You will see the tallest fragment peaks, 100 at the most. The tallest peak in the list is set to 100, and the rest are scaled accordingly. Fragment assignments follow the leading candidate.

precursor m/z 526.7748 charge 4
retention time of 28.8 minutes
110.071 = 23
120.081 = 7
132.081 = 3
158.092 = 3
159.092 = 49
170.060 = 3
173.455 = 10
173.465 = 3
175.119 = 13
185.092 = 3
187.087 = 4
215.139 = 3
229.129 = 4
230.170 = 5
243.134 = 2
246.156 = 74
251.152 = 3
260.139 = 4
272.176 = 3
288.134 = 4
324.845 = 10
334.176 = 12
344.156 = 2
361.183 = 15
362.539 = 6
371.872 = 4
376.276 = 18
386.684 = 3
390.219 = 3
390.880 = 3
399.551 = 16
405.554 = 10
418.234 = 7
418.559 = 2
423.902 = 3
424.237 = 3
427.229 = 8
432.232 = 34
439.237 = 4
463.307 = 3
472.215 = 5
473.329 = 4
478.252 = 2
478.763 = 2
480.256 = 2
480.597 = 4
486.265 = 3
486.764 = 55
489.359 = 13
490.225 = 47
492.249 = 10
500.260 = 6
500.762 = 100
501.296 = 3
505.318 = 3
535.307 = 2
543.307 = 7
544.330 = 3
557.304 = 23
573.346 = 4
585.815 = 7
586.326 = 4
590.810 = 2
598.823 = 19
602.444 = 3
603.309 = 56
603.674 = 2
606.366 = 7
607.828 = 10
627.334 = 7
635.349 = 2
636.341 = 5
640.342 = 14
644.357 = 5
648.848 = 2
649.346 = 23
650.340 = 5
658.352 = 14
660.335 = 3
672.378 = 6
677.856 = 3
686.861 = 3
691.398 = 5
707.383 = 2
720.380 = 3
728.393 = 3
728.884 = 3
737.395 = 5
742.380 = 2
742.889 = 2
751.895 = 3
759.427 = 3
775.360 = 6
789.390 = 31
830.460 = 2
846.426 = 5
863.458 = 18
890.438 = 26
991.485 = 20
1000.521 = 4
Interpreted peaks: y1+ +R = 175.119, y2+ +A = 246.156, y3+ +D = 361.183, y4+ +E = 490.225, y5+ +L = 603.309, y6+ +W = 789.390, y7+ +T = 890.438, y8+ +T = 991.485, b2+ +[TMT6plex]-RD = 501.296, b2++ = 251.152, b5+ +TFN = 863.458, b5++ = 432.232, b6+ +H = 1000.521, b6++ = 500.762, b6+++ = 334.176, b7++ +L = 557.304, b7+++ = 371.872, b8++ +T = 607.828, b8+++ = 405.554, b9++ +T = 658.352, b9+++ = 439.237, y1-NH3+ = 158.092, y2-NH3+ = 229.129, y3-NH3+ = 344.156, y4-H2O+ = 472.215, y6-NH3++ = 386.684, b5-NH3+ = 846.426, b6-NH3++ = 492.249, b8-H2O++ = 598.823, b9-H2O++ = 649.346, b10-H2O++ = 742.380, int(LT) = 215.139, int(LE) = 243.134, int(TW-CO) = 260.139, int(TW) = 288.134, imm H = 110.071, imm F = 120.081, imm W = 159.092, cleaved tag = 230.170
Putative peptide: [TMT6plex]-RDTFNHLTTWLEDAR (99%)
Molecular formula: C90[13C]4H143N26[15N]O28
Precursor mass error: +0.0 ppm
Cleavages seen: 11 of 14
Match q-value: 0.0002
Observed mass: 2103.070 Da
Residues whose order the peaks leave open: R1-D2, T3-N5

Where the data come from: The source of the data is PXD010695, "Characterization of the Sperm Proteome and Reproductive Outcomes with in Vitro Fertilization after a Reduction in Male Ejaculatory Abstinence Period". The material is from Homo sapiens. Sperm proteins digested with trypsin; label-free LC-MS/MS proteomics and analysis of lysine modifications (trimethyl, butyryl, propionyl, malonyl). Sample details: material: sperm from semen; clinical group: normal. Digestion of the proteins employed trypsin. Acquisition: HCD on Orbitrap Fusion.